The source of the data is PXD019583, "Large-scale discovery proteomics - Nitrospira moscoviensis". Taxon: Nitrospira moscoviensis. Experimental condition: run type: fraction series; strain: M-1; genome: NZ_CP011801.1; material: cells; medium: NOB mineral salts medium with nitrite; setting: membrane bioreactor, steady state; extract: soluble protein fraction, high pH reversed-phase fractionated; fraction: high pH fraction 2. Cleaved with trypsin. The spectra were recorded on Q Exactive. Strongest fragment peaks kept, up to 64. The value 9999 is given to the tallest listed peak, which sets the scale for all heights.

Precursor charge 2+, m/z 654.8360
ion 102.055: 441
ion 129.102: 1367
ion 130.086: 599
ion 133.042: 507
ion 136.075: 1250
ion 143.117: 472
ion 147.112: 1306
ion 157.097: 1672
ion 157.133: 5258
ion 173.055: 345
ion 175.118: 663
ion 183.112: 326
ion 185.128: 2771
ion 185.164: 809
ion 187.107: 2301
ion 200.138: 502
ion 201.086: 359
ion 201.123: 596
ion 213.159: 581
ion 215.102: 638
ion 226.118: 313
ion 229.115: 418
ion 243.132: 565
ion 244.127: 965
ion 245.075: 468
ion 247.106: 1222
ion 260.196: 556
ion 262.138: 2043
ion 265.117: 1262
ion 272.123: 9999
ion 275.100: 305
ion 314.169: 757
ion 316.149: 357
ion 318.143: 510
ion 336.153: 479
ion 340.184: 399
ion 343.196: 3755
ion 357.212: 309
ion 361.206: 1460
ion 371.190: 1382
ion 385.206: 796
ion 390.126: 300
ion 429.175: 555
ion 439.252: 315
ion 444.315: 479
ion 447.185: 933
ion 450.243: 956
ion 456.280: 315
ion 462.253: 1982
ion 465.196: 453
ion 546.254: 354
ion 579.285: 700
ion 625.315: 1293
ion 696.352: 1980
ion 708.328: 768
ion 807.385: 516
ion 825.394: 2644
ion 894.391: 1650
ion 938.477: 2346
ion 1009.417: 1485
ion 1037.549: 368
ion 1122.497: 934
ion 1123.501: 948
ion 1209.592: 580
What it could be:
#1 VGDVIEAYTVDK 99%
Modifications: none | Chemical formula: C58H93N13O21 | Calculated monoisotopic mass: 1307.6609 Da | Share of listed intensity explained: 68% | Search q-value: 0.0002 | Protein: Translation initiation factor IF-2 (infB, A0A0K2GJQ7) | Protein's organism: Nitrospira moscoviensis | Observed mass: 1307.657 Da | Order taken from the database: none
Peaks accounted for: b3 272.123; y3-H2O 343.196; y7 825.394; y8 938.477; internal DV-CO 187.107; y2 262.138; y4 462.253; y6 696.352; b2 157.097; y3 361.206; b4 371.190; a2 129.102; y1 147.112; y5 625.315; internal YT 265.117; immonium Y 136.075; internal YT-H2O 247.106; a3 244.127; internal VI-CO 185.164; internal GDVI 385.206; internal IEA 314.169; internal DV 215.102; y1-NH3 130.086; internal TV 201.123; internal VI 213.159; y11 1209.592; internal IE 243.132; y7-H2O 807.385; internal AYT-H2O 318.143; internal AYT 336.153; internal EAYT 465.196; immonium E 102.055; y9 1037.549; internal EA 201.086; internal TVD 316.149; internal GD 173.055; internal TV-H2O 183.112